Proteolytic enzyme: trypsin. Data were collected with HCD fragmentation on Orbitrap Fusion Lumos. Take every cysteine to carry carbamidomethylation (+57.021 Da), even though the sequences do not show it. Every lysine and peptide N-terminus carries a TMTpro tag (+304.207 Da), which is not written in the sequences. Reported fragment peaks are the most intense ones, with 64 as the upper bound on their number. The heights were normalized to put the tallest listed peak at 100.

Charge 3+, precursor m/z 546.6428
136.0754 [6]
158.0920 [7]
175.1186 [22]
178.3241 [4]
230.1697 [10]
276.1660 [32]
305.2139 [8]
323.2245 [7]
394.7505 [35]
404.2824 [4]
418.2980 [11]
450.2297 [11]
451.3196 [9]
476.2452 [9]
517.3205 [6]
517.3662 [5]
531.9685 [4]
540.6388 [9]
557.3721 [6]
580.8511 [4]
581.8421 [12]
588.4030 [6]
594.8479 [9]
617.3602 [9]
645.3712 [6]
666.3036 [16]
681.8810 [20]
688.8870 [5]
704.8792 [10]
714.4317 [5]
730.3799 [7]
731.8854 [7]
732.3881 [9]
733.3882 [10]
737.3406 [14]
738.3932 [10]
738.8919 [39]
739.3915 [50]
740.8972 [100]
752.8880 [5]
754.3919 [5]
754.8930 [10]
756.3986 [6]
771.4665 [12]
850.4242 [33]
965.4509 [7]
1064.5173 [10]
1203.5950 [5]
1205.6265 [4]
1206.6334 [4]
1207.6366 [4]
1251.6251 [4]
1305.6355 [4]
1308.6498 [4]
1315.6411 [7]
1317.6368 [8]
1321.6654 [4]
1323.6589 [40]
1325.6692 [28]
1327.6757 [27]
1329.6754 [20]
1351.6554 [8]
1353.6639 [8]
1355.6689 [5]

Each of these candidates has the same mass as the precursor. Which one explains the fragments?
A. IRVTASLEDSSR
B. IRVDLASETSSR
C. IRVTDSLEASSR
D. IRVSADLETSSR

B fits best. Totals of matched b and y ions: 6 for A, 12 for B, 6 for C and 8 for D.

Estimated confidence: 99%
Peak identities:
b4^2	394.7505
y8	850.4242
y1	175.1186
y6	666.3036
y7	737.3406
b4-NH3	771.4665
y4	450.2297
b1	418.2980
y10	1064.5173
p-H2O^3	540.6388
b8^2	594.8479
intact tag	305.2139
y9	965.4509
y1-NH3	158.0920
b9^2	645.3712
b2-NH3	557.3721
b10^2	688.8870
y11-NH3	1203.5950